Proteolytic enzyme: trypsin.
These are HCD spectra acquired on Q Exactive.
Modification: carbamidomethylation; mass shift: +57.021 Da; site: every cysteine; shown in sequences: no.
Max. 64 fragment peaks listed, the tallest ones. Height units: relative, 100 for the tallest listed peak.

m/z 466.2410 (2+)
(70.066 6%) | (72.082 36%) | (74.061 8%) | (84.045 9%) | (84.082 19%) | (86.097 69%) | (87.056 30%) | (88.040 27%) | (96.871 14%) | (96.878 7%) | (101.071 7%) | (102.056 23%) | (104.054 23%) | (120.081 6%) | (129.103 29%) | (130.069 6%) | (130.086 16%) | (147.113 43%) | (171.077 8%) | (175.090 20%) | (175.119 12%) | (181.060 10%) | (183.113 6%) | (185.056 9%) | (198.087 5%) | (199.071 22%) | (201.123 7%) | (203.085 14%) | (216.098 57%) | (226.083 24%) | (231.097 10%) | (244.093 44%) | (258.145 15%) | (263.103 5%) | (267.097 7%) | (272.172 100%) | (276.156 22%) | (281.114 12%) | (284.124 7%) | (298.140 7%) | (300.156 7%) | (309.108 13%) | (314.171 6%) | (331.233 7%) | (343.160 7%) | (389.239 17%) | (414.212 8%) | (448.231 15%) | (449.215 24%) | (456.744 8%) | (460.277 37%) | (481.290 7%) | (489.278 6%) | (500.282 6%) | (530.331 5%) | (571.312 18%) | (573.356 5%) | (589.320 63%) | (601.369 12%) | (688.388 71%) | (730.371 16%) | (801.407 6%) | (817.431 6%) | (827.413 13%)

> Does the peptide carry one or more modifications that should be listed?
Nope.

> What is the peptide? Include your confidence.
1) NEVEALEK [confident, 99%]

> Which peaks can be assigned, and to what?
immonium V = 72.08 | immonium E-H2O = 84.05 | immonium K-NH3 = 84.08 | immonium L/I = 86.10 | a1 = 87.06 | immonium E = 102.06 | y1-H2O = 129.10 | y1-NH3 = 130.09 | y1 = 147.11 | a2 = 216.10 | b2-H2O = 226.08 | b2 = 244.09 | y2-H2O = 258.15 | y2 = 276.16 | internal VEA = 300.16 | internal EAL = 314.17 | b3 = 343.16 | y3 = 389.24 | y4 = 460.28 | y5-H2O = 571.31 | y5 = 589.32 | y6 = 688.39 | y7 = 817.43